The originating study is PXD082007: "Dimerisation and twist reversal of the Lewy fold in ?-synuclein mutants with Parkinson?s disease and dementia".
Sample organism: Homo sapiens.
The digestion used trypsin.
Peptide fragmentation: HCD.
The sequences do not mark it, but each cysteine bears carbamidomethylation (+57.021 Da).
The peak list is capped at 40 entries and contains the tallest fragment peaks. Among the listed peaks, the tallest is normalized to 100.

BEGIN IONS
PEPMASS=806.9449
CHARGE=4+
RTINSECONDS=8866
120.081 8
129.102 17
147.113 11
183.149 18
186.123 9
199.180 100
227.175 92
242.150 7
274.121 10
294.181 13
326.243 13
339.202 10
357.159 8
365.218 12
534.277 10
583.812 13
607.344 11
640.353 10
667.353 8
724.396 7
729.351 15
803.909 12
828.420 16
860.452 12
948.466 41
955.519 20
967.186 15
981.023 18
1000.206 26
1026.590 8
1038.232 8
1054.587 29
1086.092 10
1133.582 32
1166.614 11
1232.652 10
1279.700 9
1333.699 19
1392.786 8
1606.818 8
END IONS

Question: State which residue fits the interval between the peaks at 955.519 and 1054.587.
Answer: Peak-to-peak difference 99.068; matches valine (V), residue mass 99.068.

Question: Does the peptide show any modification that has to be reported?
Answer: Modifications to report: none.

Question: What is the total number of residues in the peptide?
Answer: Residues: 30.

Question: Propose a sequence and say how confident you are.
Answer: ILVAEGTRDVPIGAIICITVGKPEDIEAFK
Match probability: 99%

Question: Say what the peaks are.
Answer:
  120.081 imm F
  129.102 y1-H2O
  147.113 y1
  186.123 int GK
  199.180 a2
  227.175 b2
  242.150 int IGA
  274.121 int IC
  294.181 y2
  326.243 b3
  339.202 int PIGA
  365.218 y3
  607.344 y5
  667.353 y12 2+
  724.396 y20 3+
  803.909 y14 2+
  860.452 y15 2+
  948.466 y8
  955.519 b9
  967.186 y27 3+
  981.023 y18 2+
  1000.206 y28 3+
  1026.590 a10
  1054.587 b10
  1086.092 y20 2+
  1133.582 y10
  1232.652 y11
  1333.699 y12
  1392.786 b14
  1606.818 y14

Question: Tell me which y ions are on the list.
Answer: y1, y2, y3, y5, y8, y10, y11, y12, y14, y15, y18, y20, y27 and y28.